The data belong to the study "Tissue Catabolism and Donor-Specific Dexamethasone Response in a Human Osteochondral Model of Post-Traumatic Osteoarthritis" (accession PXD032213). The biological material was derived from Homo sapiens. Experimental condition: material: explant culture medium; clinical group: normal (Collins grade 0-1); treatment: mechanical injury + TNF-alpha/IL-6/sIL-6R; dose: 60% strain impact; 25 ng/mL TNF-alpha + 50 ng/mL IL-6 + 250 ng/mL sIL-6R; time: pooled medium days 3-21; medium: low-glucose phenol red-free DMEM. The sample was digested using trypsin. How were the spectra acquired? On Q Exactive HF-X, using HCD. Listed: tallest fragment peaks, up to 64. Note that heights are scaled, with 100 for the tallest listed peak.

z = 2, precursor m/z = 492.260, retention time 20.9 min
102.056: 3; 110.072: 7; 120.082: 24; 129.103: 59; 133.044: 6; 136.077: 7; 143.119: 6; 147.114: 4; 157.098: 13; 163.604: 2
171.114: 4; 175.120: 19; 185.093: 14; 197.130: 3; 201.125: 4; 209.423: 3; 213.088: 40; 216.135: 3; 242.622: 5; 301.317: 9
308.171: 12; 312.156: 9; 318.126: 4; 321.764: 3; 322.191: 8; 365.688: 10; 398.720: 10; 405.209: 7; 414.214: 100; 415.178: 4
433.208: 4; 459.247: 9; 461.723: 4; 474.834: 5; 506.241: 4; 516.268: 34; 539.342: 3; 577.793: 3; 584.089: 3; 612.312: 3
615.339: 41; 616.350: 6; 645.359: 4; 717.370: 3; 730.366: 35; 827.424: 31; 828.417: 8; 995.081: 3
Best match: GVPDVGHFR [very strong, 99%]
Modifications: none; Matched intensity: 79%; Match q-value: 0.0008; Measured neutral mass: 982.505 Da; Termini: one end was not made by the enzyme; Stretches of unproven order: G1-V2
Assigned peaks: 110.072 -> immonium H, 120.082 -> immonium F, 129.103 -> a2, 157.098 -> b2, 175.120 -> y1, 185.093 -> internal-PD-CO, 197.130 -> internal-VP, 213.088 -> internal-PD, 308.171 -> y5^2, 312.156 -> internal-VPD, 322.191 -> y2, 365.688 -> y6^2, 405.209 -> y7-H2O^2, 414.214 -> y7^2, 459.247 -> y3, 506.241 -> internal-PDVGH, 516.268 -> y4, 615.339 -> y5, 730.366 -> y6, 827.424 -> y7